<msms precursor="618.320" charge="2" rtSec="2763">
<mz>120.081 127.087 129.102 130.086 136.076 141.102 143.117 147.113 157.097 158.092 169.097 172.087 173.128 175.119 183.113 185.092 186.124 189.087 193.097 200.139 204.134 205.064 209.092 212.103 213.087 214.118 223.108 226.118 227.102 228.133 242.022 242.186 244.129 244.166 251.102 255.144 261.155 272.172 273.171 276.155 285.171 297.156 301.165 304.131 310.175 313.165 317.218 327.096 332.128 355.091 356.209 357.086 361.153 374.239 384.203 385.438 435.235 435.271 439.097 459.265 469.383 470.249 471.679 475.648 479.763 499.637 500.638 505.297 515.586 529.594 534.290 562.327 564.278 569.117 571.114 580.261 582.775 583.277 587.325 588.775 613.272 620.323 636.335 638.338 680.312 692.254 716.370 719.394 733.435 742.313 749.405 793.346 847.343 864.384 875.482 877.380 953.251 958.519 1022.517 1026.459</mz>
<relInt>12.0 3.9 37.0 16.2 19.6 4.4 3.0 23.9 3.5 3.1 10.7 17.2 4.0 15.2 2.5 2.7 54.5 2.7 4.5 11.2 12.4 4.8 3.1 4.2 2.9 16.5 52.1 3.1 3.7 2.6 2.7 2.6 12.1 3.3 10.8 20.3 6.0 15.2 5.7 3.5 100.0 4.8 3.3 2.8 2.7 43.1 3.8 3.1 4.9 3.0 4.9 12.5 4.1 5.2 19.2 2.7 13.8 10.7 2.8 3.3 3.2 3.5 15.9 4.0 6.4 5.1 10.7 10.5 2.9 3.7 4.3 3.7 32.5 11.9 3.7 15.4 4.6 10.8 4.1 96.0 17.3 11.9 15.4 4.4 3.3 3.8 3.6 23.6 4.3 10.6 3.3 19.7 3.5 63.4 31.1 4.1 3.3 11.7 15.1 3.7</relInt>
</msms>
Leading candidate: NVM(ox)GVVDSTLGK, probability 0.99
Modified residues: oxidation on M3
Elemental formula: C51H90N14O19S
Monoisotopic mass: 1234.6227 Da
Intensity explained: 23%
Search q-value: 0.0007
Species: Saccharomyces cerevisiae
Precursor neutral mass: 1234.625 Da
Residues the ladder does not order: N1-V2, G4-V5, S8-T9
Explained peaks: 186.12 (a2), 129.10 (y1-H2O), 875.48 (y9), 147.11 (y1), 719.39 (y7), 214.12 (b2), 130.09 (y1-NH3), 1022.52 (y10), 204.13 (y2), 620.32 (y6), 958.52 (y10-CH4SO), 505.30 (y5), 297.16 (b3-CH4SO), 361.15 (b3), 317.22 (y3)

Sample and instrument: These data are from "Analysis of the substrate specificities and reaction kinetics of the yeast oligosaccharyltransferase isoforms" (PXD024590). In terms of species, the sample is from Saccharomyces cerevisiae. Sample details: strain: BY4742 derivative; material: purified oligosaccharyltransferase complex; genotype: OST3 complex only (ost6 deletion, OST3 overexpression, OST4-1D4 tag); extract: tryptic peptides, EndoH deglycosylated. The enzyme used for digestion was trypsin. Mass spectrometer: Q Exactive. Fragmentation method: HCD.